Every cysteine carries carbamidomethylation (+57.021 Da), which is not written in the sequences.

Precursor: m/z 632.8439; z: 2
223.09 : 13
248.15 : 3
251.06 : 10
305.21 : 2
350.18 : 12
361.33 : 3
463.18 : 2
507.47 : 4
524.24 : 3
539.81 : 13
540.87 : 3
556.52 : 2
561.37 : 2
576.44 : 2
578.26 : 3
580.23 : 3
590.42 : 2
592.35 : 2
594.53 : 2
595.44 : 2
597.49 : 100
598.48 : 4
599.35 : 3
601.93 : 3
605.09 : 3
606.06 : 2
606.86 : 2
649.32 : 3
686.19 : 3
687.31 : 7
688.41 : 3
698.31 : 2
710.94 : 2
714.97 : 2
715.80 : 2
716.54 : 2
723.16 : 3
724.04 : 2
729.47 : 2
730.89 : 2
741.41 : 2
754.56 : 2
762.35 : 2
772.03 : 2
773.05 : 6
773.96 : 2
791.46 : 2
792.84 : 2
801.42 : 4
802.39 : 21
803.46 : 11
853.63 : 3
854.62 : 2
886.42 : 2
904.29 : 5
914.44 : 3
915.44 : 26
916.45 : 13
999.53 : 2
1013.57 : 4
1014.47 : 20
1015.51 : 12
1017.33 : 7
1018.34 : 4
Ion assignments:
ion	m/z
a2	223.09
y2	248.15
b2	251.06
b3	350.18
y3	361.33
b4	463.18
y4	524.24
b5	578.26
y5	687.31
y5 M+1	688.41
y6	802.39
y6 M+1	803.46
b7	904.29
y7	915.44
y7 M+1	916.45
y8	1014.47
y8 M+1	1015.51
b8	1017.33
b8 M+1	1018.34
Leading candidate: SYVIDYYLPK[+4.0251]
Estimated probability: 99%
Modified residues: a SILAC label on K10 | Molecular formula: C62H85[2H]4N11O17 | Mass error: +3.4 ppm | Explained intensity: 44% | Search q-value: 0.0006 | Source protein: tRNA (32-2'-O)-methyltransferase regulator THADA (THADA, Q6YHU6) | Protein positions: 543-552

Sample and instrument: Sample organism: Homo sapiens. Sample conditions: strain: RPE-1; material: cell lysate; extract: GFP nanotrap immunoprecipitation; silac channels: GFP (light), GFP-SNX3 (medium), GFP-SNX12 (heavy). Protein digestion was performed with trypsin. Instrument: LTQ Orbitrap Velos (fragmentation by CID). Low-resolution MS/MS; allow 0.5 m/z on fragment masses.